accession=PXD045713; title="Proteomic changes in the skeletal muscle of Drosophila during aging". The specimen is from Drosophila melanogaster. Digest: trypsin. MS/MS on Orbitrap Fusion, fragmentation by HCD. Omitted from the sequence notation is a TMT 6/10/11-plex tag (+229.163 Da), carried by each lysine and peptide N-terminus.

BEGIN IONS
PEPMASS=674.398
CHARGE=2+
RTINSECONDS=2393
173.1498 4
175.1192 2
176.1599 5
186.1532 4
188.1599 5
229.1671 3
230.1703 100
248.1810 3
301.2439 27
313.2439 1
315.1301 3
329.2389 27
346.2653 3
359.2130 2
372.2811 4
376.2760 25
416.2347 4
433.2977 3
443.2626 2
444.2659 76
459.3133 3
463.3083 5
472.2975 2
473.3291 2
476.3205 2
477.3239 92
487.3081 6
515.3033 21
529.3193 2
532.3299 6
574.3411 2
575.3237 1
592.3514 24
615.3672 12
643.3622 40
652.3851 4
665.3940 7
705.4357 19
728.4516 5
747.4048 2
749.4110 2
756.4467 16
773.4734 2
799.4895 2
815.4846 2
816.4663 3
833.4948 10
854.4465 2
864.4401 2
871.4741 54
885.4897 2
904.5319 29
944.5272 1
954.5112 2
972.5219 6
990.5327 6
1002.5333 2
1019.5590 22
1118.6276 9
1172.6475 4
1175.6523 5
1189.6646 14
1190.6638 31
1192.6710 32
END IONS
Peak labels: 230.1703 = intact tag | 477.3239 = y2 | 444.2659 = b2 | 871.4741 = b6 | 643.3622 = b4 | 904.5319 = y6 | 329.2389 = b1 | 301.2439 = a1 | 376.2760 = y1 | 592.3514 = y3 | 1019.5590 = y7 | 515.3033 = b3 | 705.4357 = y4 | 756.4467 = b5 | 615.3672 = a4 | 833.4948 = y5 | 665.3940 = prec-H2O^2 | 487.3081 = a3 | 972.5219 = b7 | 728.4516 = a5 | 816.4663 = y5-NH3 | 315.1301 = int(DAQ) | 459.3133 = y2-H2O | 815.4846 = y5-H2O | 1002.5333 = y7-NH3 | 854.4465 = b6-NH3 | 574.3411 = y3-H2O | 954.5112 = b7-H2O | 944.5272 = a7 | 575.3237 = y3-NH3
Putative peptide: VDAQLDTK - almost certain
Mods: only the fixed ones
Molecular formula: C53[13C]8H104N12[15N]2O19
Intensity explained: 78%
Backbone bonds with an ion: 7 of 7
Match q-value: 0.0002
Organism: Drosophila melanogaster